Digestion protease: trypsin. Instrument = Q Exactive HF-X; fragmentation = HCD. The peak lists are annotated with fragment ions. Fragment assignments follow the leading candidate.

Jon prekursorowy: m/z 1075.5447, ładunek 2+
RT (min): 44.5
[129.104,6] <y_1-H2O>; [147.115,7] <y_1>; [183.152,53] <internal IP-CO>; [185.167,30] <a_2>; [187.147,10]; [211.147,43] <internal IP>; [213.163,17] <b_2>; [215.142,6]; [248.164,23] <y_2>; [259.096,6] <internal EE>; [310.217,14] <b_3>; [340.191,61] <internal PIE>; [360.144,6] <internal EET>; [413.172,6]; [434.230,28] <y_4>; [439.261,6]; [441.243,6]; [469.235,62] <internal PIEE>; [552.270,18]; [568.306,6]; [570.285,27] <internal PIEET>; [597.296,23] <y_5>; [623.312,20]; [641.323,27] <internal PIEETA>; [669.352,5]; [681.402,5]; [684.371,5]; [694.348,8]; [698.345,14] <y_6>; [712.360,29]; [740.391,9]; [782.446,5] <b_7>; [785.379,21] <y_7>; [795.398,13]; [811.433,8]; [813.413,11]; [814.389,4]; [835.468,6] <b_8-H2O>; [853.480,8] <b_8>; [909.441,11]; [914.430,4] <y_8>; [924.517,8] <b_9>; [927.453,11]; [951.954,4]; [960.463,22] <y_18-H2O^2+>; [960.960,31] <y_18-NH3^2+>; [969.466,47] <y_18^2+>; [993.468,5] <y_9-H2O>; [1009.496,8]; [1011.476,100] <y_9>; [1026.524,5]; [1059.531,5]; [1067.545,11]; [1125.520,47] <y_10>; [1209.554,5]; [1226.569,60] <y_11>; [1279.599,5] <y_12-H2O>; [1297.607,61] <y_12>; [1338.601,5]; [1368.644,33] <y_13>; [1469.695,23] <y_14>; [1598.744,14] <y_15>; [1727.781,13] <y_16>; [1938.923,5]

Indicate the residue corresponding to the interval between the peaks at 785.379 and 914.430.
A gap of 129.051 fits glutamate (E), residue mass 129.043.

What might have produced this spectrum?
VIPIEETAATNPESTYGETK
Confidence in the match: confident, 99%
Other possibilities: none

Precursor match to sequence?
m/z calculated: 1075.5286. Resulting error: +15.0 ppm.

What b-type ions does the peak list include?
b2, b3, b7, b8 and b9.

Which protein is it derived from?
UDP-glucose 4-epimerase (galE, A0AAW9JYU7, Carnobacterium maltaromaticum), residues 126 to 145.